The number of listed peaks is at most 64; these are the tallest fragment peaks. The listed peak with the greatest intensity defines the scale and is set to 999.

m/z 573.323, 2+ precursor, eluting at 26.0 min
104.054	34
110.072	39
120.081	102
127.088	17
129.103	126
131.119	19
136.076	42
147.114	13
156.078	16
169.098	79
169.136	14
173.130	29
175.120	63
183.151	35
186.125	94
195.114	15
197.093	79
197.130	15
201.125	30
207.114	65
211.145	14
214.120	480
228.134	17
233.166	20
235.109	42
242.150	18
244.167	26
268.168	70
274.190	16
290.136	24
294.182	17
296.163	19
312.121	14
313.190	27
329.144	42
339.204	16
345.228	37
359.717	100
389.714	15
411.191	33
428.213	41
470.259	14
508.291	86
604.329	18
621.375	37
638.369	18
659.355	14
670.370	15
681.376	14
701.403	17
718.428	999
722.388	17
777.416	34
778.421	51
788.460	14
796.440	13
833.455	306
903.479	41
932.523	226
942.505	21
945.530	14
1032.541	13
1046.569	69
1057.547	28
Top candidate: VNVDPIYGLR
Probability: 0.99
Modified residues: none; Formula: C52H84N14O15; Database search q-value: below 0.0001; Protein match: Succinate-CoA ligase (ADP-forming) (DEACI_2821, A0A8S0X6C8); Organism: Acididesulfobacillus acetoxydans; Precursor neutral mass: 1144.631 Da; Order not fixed by the main ion series: G8-L9
Peak identities:
mz,ion
718.43,y_6
214.12,b_2
833.46,y_7
932.52,y_8
359.72,y_6²⁺
186.13,a_2
508.29,y_4
197.09,b_2-NH3
1046.57,y_9
175.12,y_1
136.08,imm(Y)
428.21,b_4
345.23,y_3
621.38,y_5
183.15,int. PI-CO
411.19,b_4-NH3
313.19,b_3
296.16,b_3-NH3
701.40,y_6-NH3
211.15,int. PI

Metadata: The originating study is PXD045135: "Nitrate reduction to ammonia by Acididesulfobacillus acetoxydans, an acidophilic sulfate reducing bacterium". Species: Acididesulfobacillus acetoxydans. Acididesulfobacillus acetoxydans, an acidophilic sulfate reducer, was grown with nitrate or sulfate as electron acceptor to find enzymes of dissimilatory nitrate reduction to ammonium. Comparative proteomics of four biological replicates per condition was performed. Experimental condition: strain: DSM 29876; material: cells; medium: anoxic basal medium with glycerol and yeast extract; time: mid-exponential phase; treatment: nitrate as electron acceptor (20 mM nitrate). For digestion, trypsin was used. Peptides were fragmented with HCD and the spectra were recorded on Orbitrap Exploris 480.